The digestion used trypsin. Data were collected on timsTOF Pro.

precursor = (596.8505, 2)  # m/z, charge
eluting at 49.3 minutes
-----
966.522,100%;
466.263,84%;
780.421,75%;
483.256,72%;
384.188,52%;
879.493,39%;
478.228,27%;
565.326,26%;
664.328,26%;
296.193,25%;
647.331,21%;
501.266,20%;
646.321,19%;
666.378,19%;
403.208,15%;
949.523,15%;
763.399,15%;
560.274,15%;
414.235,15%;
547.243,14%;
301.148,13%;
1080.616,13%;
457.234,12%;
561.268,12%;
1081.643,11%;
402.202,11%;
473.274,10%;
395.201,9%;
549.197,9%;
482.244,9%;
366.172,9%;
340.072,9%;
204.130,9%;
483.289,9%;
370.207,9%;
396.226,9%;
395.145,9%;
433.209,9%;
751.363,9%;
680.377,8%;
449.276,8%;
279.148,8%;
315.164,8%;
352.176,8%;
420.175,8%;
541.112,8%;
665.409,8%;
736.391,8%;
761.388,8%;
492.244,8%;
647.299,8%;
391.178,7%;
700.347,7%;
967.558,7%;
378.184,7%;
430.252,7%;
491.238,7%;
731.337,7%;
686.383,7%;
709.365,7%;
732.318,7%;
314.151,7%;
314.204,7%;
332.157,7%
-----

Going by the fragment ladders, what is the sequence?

Precursor m/z 596.8505 at 2+ works out to 1191.686 Da neutral mass.

From a start of water plus a proton (19.018), the y ions read from the C-terminal end:
y2 204.130: +185.112 = tentatively G + K, order unknown
y4 466.263: +262.133 = tentatively V + Y, order unknown
y5 565.326: +99.063 = V
y6 666.378: +101.052 = T
y7 780.421: +114.043 = N
y8 879.493: +99.072 = V
y9 966.522: +87.029 = S
From the last y ion to the whole peptide (MH+): 226.17 = possibly L/I + L/I

Reading, N- to C-terminus: (226.17 Da)SVNTV(262.133 Da)(185.112 Da) (unresolved stretches are given as masses).

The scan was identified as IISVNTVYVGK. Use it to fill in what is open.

- II: calculated 226.168, observed 226.17
- YV: calculated 262.132, observed 262.133
- GK: calculated 185.116, observed 185.112
Whole peptide: calculated 1191.686 Da, measured 1191.686.

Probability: 0.99
Ions assigned: 204.13 (y2); 296.19 (b3-H2O); 301.15 (internal SVN); 314.20 (b3); 315.16 (internal VNT); 414.24 (internal ISVN); 466.26 (y4); 478.23 (internal NTVY); 565.33 (y5); 666.38 (y6); 763.40 (y7-NH3); 780.42 (y7); 879.49 (y8); 966.52 (y9)